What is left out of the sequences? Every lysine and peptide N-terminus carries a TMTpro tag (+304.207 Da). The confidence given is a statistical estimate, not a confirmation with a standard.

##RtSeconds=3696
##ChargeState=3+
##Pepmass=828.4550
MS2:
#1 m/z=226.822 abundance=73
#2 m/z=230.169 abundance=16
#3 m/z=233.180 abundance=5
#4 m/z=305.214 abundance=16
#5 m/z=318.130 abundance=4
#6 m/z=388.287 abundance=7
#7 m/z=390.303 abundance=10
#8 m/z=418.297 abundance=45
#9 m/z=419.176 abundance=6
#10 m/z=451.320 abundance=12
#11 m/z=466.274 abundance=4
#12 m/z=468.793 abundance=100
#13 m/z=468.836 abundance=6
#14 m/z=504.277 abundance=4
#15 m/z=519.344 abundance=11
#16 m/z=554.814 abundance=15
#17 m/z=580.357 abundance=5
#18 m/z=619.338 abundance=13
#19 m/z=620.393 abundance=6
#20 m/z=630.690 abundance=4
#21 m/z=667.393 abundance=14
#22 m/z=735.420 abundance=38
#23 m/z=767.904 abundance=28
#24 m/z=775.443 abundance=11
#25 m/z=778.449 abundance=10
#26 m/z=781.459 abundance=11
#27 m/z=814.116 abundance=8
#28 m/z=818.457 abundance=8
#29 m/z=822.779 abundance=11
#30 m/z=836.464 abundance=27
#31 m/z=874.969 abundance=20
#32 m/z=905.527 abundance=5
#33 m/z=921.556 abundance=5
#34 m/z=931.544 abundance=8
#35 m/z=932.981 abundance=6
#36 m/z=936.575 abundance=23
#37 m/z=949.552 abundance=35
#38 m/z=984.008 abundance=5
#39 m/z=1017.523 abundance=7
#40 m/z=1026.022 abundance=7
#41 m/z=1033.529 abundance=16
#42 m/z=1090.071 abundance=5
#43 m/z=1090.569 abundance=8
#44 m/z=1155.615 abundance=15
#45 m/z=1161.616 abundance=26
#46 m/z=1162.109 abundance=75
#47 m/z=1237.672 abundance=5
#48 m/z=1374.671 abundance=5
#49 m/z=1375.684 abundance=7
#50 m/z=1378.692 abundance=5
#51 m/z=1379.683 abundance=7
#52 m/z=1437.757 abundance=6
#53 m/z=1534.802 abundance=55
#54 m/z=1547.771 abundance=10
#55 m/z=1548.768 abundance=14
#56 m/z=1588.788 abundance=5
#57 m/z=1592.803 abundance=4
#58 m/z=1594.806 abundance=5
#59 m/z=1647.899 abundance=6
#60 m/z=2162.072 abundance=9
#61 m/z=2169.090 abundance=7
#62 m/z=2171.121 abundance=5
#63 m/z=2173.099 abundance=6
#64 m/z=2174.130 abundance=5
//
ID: LTTDTLPAEEGDLRSEK
How sure: very high, 99%
Modifications: only the fixed ones; Chemical formula: C94[13C]14H181N23[15N]4O38; Calculated monoisotopic mass: 2482.3412 Da; Mass error: +0.8 ppm; Share of listed intensity explained: 60%; Precursor neutral mass: 2482.343 Da
Peak labels: 305.214 -> cleaved tag; 318.130 -> internal TTD; 390.303 -> a1; 418.297 -> b1; 419.176 -> internal TTDT; 451.320 -> y1; 468.793 -> y5²⁺; 519.344 -> b2; 554.814 -> y7²⁺; 580.357 -> y2; 619.338 -> y8²⁺; 620.393 -> b3; 667.393 -> y3; 735.420 -> b4; 767.904 -> y11²⁺; 818.457 -> b5-H2O; 822.779 -> precursor-NH3³⁺; 836.464 -> b5; 874.969 -> y13²⁺; 921.556 -> a6; 931.544 -> b6-H2O; 936.575 -> y5; 949.552 -> b6; 1033.529 -> y16²⁺; 1237.672 -> y8; 1437.757 -> y10; 1534.802 -> y11; 1547.771 -> b12; 1548.768 -> b12+i; 1647.899 -> y12

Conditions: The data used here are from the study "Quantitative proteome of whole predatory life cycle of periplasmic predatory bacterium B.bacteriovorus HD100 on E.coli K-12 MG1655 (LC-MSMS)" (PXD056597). The analysed material came from Bdellovibrio bacteriovorus HD100. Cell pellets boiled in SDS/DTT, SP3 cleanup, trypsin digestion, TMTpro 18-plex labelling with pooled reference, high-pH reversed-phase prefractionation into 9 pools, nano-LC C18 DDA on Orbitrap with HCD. Recorded for this sample: strain: HD100 and K-12 MG1655; material: cell pellet; genotype: wild type; medium: Ca/HEPES buffer. For digestion, trypsin was used. Measurements were performed with Orbitrap Fusion Lumos as the instrument.